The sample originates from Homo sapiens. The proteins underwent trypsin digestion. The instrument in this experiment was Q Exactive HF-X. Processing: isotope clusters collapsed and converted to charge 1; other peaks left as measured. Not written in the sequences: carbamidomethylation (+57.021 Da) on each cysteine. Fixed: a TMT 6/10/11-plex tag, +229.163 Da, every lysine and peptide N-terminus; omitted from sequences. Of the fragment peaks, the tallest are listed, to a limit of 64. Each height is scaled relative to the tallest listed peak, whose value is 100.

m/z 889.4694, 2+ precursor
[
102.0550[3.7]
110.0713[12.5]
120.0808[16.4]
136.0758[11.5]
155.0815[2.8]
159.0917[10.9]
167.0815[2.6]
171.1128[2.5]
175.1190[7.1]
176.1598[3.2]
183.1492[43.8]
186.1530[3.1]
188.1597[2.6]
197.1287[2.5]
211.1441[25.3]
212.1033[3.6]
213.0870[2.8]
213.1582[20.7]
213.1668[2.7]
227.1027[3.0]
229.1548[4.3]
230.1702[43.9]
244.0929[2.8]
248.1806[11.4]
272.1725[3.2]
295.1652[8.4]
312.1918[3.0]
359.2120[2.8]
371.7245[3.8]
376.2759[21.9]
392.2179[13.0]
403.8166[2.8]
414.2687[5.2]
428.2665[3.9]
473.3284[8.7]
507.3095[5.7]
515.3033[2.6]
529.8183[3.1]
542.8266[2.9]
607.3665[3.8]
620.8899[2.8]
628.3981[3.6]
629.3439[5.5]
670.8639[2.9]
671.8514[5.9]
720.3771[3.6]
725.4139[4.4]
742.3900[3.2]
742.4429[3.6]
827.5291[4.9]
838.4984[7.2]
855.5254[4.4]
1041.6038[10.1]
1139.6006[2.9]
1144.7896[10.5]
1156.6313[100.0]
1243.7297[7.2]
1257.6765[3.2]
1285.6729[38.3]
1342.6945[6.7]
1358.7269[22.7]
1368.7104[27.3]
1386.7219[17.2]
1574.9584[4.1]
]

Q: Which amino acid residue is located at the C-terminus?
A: It is tyrosine (Y).

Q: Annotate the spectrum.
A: 295.1652 (y2 +LY) | 392.2179 (y3 +P) | 628.3981 (b3 +RLE) | 742.4429 (b4 +N) | 855.5254 (b5 +I) | 1041.6038 (b6 +W) | 1156.6313 (b7 +D) | 1285.6729 (b8 +E) | 1386.7219 (b9 +T) | 742.3900 (b10++ +P) | 725.4139 (b4-NH3) | 838.4984 (b5-NH3) | 1139.6006 (b7-NH3) | 1368.7104 (b9-H2O) | 827.5291 (a5) | 1257.6765 (a8) | 1358.7269 (a9) | 183.1492 (internal-PL-CO) | 211.1441 (internal-PL) | 244.0929 (internal-EN) | 312.1918 (internal-TPL) | 102.0550 (immonium E) | 136.0758 (immonium Y) | 159.0917 (immonium W) | 230.1702 (cleaved tag)

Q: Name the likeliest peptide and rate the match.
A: RLENIWDETPLY (confident, 99%)

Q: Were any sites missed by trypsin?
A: n = 1; after R1.

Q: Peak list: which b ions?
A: b3, b4, b5, b6, b7, b8, b9 and b10.